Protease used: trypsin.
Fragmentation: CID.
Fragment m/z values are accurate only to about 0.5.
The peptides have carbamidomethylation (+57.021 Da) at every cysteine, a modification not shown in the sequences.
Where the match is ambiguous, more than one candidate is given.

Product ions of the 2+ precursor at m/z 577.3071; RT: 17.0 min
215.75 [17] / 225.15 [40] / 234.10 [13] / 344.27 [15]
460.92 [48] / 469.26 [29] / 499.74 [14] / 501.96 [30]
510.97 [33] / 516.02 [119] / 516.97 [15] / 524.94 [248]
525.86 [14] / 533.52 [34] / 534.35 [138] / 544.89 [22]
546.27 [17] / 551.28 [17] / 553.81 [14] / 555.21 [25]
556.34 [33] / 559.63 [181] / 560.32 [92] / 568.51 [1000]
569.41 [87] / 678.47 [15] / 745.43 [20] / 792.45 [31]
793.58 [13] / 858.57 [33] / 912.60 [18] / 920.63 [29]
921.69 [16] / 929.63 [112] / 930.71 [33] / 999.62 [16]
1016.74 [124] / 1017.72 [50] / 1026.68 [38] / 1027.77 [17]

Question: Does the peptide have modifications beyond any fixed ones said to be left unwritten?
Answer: No, nothing to report.

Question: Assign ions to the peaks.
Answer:
858.57  y7
929.63  y8
1016.74  y9
225.15  b2
678.47  b6
792.45  b7
920.63  b8
460.92  b8 2+
524.94  b9 2+
516.02  b9-H2O 2+
568.51  precursor-H2O 2+
793.58  b7 13C
921.69  b8 13C
930.71  y8 13C
1017.72  y9 13C

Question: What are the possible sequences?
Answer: {"HSALRLNQQS": "99%"}

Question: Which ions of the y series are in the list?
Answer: y7, y8 and y9.

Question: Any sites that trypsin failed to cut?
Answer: Uncut after R5; total 1.

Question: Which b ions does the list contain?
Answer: b2, b6, b7, b8 and b9.